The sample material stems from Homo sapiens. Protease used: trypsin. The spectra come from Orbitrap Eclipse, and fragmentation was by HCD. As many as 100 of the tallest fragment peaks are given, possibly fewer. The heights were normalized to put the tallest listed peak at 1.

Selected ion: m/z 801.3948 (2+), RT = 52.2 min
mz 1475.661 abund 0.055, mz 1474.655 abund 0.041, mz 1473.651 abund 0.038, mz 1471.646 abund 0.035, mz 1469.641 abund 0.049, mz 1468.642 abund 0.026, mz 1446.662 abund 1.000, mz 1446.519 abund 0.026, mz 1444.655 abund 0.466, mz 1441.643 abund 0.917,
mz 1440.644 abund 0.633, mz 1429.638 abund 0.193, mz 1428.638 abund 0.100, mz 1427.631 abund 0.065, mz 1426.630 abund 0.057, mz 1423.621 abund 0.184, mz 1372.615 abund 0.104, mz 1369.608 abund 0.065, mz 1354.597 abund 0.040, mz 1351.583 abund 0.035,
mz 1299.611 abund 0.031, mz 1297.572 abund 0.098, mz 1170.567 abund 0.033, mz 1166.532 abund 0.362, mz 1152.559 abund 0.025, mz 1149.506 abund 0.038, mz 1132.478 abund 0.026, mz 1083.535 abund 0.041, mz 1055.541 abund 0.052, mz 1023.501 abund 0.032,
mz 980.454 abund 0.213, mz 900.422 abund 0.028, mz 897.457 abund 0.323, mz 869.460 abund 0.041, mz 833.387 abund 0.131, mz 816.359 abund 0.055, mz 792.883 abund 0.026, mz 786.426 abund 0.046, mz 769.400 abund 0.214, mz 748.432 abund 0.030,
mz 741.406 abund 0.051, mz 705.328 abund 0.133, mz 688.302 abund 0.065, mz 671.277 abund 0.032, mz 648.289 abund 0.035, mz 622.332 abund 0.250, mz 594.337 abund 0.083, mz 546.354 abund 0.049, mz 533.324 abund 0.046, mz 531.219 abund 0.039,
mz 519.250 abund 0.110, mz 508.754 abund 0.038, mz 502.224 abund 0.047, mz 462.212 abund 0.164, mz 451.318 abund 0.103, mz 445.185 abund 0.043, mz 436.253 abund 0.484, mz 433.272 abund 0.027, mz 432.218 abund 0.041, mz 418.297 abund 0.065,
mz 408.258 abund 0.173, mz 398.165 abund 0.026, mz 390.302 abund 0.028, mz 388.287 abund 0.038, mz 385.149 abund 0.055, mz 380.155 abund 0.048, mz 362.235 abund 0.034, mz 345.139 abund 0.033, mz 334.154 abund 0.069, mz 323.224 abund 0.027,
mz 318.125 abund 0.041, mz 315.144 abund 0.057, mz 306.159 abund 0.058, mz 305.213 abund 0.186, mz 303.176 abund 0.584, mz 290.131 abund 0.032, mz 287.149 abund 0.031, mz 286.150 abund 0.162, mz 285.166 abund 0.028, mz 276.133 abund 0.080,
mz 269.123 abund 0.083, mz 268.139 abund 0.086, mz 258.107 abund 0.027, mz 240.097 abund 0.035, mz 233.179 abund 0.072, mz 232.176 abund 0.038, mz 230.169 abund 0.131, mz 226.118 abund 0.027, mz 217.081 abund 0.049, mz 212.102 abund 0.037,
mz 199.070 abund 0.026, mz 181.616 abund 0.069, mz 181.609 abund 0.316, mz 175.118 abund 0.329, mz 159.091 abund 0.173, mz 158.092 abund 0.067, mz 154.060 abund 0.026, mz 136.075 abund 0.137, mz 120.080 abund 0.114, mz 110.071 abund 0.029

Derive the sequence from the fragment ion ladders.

Precursor m/z = 801.3948, charge = 2+, neutral mass = 1600.775 Da.

We read the y series from the C-terminus, starting from water plus a proton (19.018):
y1 175.118: +156.100 = R
y2 303.176: +128.058 = Q
y3 432.218: +129.042 = E
y4 519.250: +87.032 = S
y5 705.328: +186.078 = W
y6 833.387: +128.059 = Q
y7 980.454: +147.067 = F
y8 1166.532: +186.078 = W
Mass difference, last y ion to MH+: 435.25 = M with the terminal +304.21

The b series is read from the N-terminus and starts from a proton (1.007):
b1 436.253: +435.246 = M with the terminal +304.21
b2 622.332: +186.079 = W
b3 769.400: +147.068 = F
b4 897.457: +128.057 = Q
b5 1083.535: +186.078 = W
b6 1170.567: +87.032 = S
b7 1299.611: +129.044 = E
How far from the last b ion to MH+ minus water? 284.16 = a gap (could be Q + R, in either order)

We match the spectrum to [+304.2071]-MWFQWSEQR, calculated mass 1600.778 Da.

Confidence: 0.99
Peak identities:
Imm-F: 120.08
y1-NH3: 158.09
Imm-W: 159.09
y1: 175.12
y2-H2O: 285.17
y2-NH3: 286.15
y2: 303.18
cleaved tag: 305.21
int(SEQ): 345.14
a1: 408.26
y3: 432.22
b1: 436.25
int(WFQ): 462.21
y4-NH3: 502.22
y4: 519.25
int(QWSE): 531.22
a2: 594.34
b2: 622.33
int(WFQW): 648.29
y5-NH3: 688.30
y5: 705.33
a3: 741.41
b3: 769.40
precursor-NH3++: 792.88
y6-NH3: 816.36
y6: 833.39
a4: 869.46
b4: 897.46
y7: 980.45
a5: 1055.54
b5: 1083.54
y8-NH3: 1149.51
b6-H2O: 1152.56
y8: 1166.53
b6: 1170.57
b7: 1299.61